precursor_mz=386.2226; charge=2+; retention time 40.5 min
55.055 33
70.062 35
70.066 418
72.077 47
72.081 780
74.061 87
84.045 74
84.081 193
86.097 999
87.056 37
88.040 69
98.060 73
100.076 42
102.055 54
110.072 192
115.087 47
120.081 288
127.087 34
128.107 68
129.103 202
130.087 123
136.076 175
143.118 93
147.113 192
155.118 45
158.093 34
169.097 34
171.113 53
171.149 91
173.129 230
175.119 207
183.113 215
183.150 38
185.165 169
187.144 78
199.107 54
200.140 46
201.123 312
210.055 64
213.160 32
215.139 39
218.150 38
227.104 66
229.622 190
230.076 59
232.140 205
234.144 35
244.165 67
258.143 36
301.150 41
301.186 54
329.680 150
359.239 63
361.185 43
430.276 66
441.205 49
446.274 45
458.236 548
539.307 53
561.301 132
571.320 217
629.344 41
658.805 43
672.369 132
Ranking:
* VTLPEGR - very strong, 99%
Formula: C33H58N10O11
Precursor error: +2.6 ppm
Cleavages seen: 6 of 6
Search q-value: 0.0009
Species: Caenorhabditis elegans
Neutral mass: 770.431 Da
Stretches of unproven order: none
Interpreted peaks:
175.119  y1
232.140  y2
361.185  y3
458.236  y4
229.622  y4(2+)
571.320  y5
672.369  y6
201.123  b2
158.093  y1-17
441.205  y4-17
183.113  b2-18
173.129  a2
187.144  internal TL-28
199.107  internal PE-28
215.139  internal TL
227.104  internal PE
70.066  immonium P
72.081  immonium V
74.061  immonium T
84.045  immonium E-18
86.097  immonium L/I
102.055  immonium E

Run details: Species in the dataset: Caenorhabditis elegans and Homo sapiens. Cleavage enzyme: trypsin. Peptides were fragmented with HCD and the spectra were recorded on Q Exactive HF.